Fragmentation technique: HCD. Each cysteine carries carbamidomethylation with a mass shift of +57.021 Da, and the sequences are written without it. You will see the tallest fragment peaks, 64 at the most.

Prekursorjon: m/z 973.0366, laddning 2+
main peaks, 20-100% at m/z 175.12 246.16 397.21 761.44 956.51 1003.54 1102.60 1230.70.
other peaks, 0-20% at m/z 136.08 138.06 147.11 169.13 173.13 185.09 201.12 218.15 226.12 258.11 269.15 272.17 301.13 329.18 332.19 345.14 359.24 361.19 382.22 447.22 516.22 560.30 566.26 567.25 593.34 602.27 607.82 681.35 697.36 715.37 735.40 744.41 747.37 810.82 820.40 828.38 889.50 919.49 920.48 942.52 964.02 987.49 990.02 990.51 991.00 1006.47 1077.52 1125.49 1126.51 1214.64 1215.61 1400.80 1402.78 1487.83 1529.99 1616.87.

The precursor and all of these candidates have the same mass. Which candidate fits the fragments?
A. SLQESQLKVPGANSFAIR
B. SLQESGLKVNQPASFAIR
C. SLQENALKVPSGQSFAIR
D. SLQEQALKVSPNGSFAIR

Answer: B
Matches among the b and y ions: 9 for A, 17 for B, 8 for C and 8 for D.

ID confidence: very strong
Peaks accounted for: 175.12 [y1], 359.24 [y3], 593.34 [y5], 761.44 [y7], 889.50 [y8], 1003.54 [y9], 1102.60 [y10], 1230.70 [y11], 1400.80 [y13], 1487.83 [y14], 744.41 [y14 2+], 1616.87 [y15], 201.12 [b2], 329.18 [b3], 602.27 [b6], 715.37 [b7], 942.52 [b9], 697.36 [b7-H2O], 173.13 [a2], 964.02 [prec-H2O 2+], 226.12 [int QP], 258.11 [int QE], 345.14 [int QES]